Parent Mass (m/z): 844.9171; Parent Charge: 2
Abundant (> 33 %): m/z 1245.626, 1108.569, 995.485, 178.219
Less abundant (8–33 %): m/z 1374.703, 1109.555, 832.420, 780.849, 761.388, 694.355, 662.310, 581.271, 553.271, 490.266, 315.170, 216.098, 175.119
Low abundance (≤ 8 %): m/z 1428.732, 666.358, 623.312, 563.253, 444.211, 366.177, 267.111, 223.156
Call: none found
Neutral mass: 1687.820 Da

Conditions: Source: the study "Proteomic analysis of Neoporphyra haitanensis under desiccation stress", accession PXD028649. Material from Pyropia haitanensis was analysed. Freeze-dried thalli lysed in SDT buffer, acetone-precipitated, trypsin-digested, desalted; peptides fractionated and analysed by nano-LC (Easy-nLC 1200, PepMap C18) MS/MS on an Orbitrap Fusion Lumos; label-free quantification. Experimental condition: material: thalli; treatment: desiccation to 5% relative water content. The digest was prepared with trypsin. Setup: Orbitrap Fusion Lumos, HCD.